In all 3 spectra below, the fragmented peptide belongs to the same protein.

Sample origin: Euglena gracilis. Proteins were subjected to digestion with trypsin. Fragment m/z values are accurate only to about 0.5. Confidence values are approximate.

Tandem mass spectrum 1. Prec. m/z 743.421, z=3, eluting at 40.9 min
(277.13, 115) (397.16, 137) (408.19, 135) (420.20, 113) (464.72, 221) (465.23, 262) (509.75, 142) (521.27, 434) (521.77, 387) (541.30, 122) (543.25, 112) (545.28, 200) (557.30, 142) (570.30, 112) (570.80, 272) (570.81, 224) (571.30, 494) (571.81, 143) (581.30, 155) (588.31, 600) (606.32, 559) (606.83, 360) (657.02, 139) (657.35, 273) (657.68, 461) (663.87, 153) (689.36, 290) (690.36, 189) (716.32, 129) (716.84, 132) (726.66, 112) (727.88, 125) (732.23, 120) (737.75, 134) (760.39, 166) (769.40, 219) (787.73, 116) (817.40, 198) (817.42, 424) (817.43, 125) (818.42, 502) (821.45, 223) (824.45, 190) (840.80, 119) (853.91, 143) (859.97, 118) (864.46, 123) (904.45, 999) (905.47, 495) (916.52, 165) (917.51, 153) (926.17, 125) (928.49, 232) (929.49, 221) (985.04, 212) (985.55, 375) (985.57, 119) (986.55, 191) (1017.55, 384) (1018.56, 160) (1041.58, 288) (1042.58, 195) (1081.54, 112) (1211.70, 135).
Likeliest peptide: MKHIAAYLLVALSGATPSKEK
Match confidence: high, 99%
Close rivals: none found
Interpreted peaks: b3 at 397.16; b7^2+ at 408.19; b8^2+ at 464.72; y10^2+ at 509.75; b9^2+ at 521.27; y11^2+ at 545.28; y5-H2O at 570.30; b10^2+ at 570.80; b5 at 581.30; y5 at 588.31; b11^2+ at 606.32; y19^3+ at 657.35; y6 at 689.36; y7 at 760.39; y8 at 817.42; b16^2+ at 821.45; y16^2+ at 824.45; y17^2+ at 859.97; y9 at 904.45; y9 13C at 905.47; y18^2+ at 916.52; b8 at 928.49; y19^2+ at 985.55; y10 at 1017.55; y10 13C at 1018.56; b9 or b20^2+ at 1041.58; b11 at 1211.70

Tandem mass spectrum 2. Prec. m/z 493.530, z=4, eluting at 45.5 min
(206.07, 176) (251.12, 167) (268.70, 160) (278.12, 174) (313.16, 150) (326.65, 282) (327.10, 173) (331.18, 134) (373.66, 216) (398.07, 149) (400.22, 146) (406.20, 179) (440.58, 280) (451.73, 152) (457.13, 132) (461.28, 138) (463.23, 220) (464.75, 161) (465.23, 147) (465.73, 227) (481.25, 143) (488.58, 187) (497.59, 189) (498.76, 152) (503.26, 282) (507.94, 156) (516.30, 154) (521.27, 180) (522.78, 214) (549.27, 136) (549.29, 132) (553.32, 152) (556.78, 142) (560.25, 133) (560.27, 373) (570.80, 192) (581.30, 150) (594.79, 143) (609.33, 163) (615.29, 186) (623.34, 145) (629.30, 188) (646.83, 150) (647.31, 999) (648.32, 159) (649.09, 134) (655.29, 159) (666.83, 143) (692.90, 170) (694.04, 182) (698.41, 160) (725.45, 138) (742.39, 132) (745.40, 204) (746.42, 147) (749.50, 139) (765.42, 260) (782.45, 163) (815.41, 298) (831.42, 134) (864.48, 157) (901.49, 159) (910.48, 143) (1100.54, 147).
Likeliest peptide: MKHIAAYLLVALSGATPSK
Match confidence: high, 99%
Close rivals: none found
Interpreted peaks: y3-H2O at 313.16; b6^2+ at 326.65; y3 at 331.18; b8^2+ at 464.75; y10^2+ at 465.73; y5 at 503.26; b9^2+ at 521.27; y6 at 560.27; b10^2+ at 570.80; b5 at 581.30; y7-H2O at 629.30; y7 at 647.31; y7 13C at 648.32; y8-H2O at 742.39; b7 at 815.41; y9 at 831.42; b8-H2O at 910.48

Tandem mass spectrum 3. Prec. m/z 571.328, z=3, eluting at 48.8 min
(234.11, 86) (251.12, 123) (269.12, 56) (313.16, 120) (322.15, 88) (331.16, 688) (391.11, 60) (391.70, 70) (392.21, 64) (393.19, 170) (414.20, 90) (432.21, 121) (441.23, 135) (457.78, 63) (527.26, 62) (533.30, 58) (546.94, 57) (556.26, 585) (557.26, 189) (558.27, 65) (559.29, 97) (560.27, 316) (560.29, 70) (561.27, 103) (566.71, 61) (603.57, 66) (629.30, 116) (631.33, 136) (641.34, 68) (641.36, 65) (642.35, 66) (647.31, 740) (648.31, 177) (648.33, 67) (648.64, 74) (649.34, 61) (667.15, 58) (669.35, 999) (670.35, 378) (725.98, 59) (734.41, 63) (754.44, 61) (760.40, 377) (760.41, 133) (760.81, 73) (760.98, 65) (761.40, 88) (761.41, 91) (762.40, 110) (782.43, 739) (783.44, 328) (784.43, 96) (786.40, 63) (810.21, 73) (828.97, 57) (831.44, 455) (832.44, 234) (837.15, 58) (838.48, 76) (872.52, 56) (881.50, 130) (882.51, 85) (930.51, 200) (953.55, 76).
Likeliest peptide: HIAAYLLVALSGATPSK
Match confidence: high, 99%
Close rivals: none found
Interpreted peaks: y2 at 234.11; b2 at 251.12; y3-H2O at 313.16; b3 at 322.15; y3 at 331.16; b7^2+ at 391.70; b4 at 393.19; y4-H2O at 414.20; y4 at 432.21; b8^2+ at 441.23; b10^2+ at 533.30; b5 at 556.26; b5 13C at 557.26; y6 at 560.27; y7-H2O at 629.30; y7 at 647.31; y7 13C at 648.31; b6 at 669.35; b6 13C at 670.35; a7 at 754.44; y8 at 760.40; b7 at 782.43; y9 at 831.44; y9 13C at 832.44; b8 at 881.50; b8 13C at 882.51; y10 at 930.51

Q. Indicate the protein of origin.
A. 60S large subunit ribosomal protein P2 (A0A7L5NVS3).

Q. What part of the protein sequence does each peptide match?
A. MKHIAAYLLVALSGATPSK (1-19), MKHIAAYLLVALSGATPSKEK (1-21), HIAAYLLVALSGATPSK (3-19).

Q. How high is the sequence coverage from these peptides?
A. 21 of 111 residues, which is 19%.